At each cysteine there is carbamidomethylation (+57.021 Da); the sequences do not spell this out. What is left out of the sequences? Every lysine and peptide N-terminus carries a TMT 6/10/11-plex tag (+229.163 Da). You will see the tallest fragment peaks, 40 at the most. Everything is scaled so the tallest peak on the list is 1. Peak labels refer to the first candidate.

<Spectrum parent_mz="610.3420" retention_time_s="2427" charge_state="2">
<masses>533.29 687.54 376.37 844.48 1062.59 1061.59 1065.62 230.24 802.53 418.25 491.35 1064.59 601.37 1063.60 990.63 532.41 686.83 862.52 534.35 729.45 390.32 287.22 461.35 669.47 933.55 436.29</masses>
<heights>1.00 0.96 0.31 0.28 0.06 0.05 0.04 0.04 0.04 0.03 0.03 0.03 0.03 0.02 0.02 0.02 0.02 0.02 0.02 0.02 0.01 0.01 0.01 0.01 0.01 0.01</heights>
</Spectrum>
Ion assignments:
mz,ion
376.37,y_1+
491.35,y_2+
687.54,y_4+
802.53,y_5+
933.55,y_6+
287.22,b_1+
418.25,b_2+
533.29,b_3+
729.45,b_5+
844.48,b_6+
669.47,y_4-H2O+
390.32,a_2+
601.37,parent-H2O++
534.35,b_3+ iso1
Top candidate: GMDPVDK - 0.99
Elemental formula: C47[13C]8H92N10[15N]2O16S
Monoisotopic mass: 1218.6684 Da
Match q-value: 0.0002
Species: Homo sapiens

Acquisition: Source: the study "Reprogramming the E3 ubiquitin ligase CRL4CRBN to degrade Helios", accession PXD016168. This one is from Homo sapiens. Recorded for this sample: run type: fraction series; strain: Jurkat; material: cells; health: T-cell acute lymphoblastic leukemia cell line; time: 4 hours; tmt channels: vehicle (DMSO) x3, ALV1 1 µM, ALV2 1 µM; fraction: 15. Enzymatic digestion was performed using trypsin. Precursors were fragmented using CID; instrument: Orbitrap Fusion Lumos. Fragment tolerance: 0.5 m/z.